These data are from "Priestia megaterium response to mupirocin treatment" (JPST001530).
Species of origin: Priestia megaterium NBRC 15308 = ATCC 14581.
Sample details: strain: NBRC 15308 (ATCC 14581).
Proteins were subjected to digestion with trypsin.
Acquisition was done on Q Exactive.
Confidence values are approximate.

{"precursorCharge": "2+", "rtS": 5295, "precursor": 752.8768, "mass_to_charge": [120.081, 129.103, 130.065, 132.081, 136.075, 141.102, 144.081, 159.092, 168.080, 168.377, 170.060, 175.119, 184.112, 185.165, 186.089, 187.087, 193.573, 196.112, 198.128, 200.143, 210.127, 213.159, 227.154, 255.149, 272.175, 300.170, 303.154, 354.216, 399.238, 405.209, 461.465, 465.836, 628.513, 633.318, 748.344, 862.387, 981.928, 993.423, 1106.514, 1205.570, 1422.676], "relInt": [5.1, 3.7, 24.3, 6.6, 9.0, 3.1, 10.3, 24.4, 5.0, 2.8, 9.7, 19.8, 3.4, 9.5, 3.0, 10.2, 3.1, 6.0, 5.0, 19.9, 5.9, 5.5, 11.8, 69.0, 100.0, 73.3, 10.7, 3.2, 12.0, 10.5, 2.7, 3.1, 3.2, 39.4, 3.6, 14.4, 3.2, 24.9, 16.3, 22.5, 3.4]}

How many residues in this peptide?
12 residues long.

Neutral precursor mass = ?
Result 1503.739 Da; calc: (m/z − 1.00728) × 2.

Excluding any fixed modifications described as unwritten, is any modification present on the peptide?
None to report.

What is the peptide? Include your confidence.
#1 WLVLMNDVETER	very high, 99%

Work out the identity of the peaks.
159.092 immonium W, 175.119 y1, 185.165 internal-LV-CO, 213.159 internal-LV, 272.175 a2, 300.170 b2, 399.238 b3, 405.209 y3, 633.318 y5, 748.344 y6, 862.387 y7, 993.423 y8, 1106.514 y9, 1205.570 y10

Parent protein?
RsbT co-antagonist protein rsbRA (rsbRA, A0A0B6B022), residues 20 to 31.